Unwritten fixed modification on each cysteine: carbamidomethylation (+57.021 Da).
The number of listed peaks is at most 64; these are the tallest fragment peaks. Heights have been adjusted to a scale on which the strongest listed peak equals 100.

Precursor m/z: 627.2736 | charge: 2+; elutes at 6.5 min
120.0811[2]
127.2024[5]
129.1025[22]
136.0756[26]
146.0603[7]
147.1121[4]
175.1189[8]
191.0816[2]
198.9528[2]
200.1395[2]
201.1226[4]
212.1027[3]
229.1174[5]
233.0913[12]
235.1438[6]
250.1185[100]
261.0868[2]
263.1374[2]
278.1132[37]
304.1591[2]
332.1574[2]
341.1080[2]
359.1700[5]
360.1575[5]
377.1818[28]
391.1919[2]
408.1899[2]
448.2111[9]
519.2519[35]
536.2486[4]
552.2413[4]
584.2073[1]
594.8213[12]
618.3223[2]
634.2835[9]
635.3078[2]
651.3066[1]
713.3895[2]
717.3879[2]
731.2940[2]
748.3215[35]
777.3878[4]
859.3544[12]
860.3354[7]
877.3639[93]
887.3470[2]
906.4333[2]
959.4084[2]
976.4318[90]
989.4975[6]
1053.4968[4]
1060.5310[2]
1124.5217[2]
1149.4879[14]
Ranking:
#1 NYVENDAGSER (very high, 99%)
Monoisotopic mass: 1252.5320 Da | Precursor error: +0.5 ppm | Intensity explained: 80% | Backbone bonds with an ion: 9 of 10 | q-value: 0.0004 | Observed mass: 1252.533 Da | Residues the ladder does not order: N1-Y2
Labelled peaks:
* 250.1185 = a2
* 877.3639 = y8
* 976.4318 = y9
* 278.1132 = b2
* 748.3215 = y7
* 519.2519 = y5
* 377.1818 = b3
* 136.0756 = immonium Y
* 859.3544 = y8-H2O
* 448.2111 = y4
* 634.2835 = y6
* 175.1189 = y1
* 860.3354 = y8-NH3
* 235.1438 = int. YV-CO
* 360.1575 = b3-NH3
* 359.1700 = b3-H2O
* 229.1174 = int. VE
* 201.1226 = int. VE-CO
* 959.4084 = y9-NH3
* 391.1919 = y3
* 261.0868 = b2-NH3
* 263.1374 = int. YV
* 731.2940 = y7-NH3
* 304.1591 = y2
Likely interfering peptide: KAFEAAVQNM(ox)K (2+, m/z 626.82): y1 147.1121, b2 200.1395, y3 408.1899, y4 536.2486, b6 618.3223, b7 717.3879, y7 777.3878, y8 906.4333, y9 1053.4968

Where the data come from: Peptides were produced with trypsin as the protease. These are HCD spectra.